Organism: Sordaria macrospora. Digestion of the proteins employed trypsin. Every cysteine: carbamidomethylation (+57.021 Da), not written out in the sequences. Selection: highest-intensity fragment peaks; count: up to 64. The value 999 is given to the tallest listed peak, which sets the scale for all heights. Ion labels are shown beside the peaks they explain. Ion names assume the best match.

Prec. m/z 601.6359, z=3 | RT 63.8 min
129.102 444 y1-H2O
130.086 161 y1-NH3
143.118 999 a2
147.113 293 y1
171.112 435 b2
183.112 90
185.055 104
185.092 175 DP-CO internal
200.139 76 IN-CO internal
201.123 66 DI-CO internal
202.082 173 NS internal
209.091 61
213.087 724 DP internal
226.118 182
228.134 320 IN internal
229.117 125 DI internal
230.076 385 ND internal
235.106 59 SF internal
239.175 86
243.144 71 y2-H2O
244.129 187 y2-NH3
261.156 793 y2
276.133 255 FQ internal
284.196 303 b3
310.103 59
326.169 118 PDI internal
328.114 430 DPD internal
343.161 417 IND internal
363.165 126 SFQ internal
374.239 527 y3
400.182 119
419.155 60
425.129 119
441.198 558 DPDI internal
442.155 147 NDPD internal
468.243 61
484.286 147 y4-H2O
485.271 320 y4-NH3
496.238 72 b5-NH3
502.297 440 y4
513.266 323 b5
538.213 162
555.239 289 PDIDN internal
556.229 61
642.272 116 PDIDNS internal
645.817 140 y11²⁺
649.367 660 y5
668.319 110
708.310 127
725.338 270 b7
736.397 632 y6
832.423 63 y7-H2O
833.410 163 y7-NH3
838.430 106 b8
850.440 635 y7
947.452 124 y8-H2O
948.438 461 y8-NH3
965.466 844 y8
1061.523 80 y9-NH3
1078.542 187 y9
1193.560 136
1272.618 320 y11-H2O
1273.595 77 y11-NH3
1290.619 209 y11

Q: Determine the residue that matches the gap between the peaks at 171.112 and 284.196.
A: For a gap of 113.084, the match is leucine or isoleucine (L/I), with residue mass 113.084.

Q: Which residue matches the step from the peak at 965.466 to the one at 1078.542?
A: The observed gap, 113.076, agrees with the residue mass of leucine or isoleucine (L/I), 113.084.

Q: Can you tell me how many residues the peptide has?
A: 16 residues.

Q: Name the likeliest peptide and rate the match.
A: {"GLINDPDIDNSFQINK": "firm, 99%"}

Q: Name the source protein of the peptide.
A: Phospho-2-dehydro-3-deoxyheptonate aldolase (SMACR_08477, A0A8S8ZI64), residues 121 to 136.

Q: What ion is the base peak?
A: m/z 143.118, ion a2, the first 2 residues (GL), charge 1+, minus CO.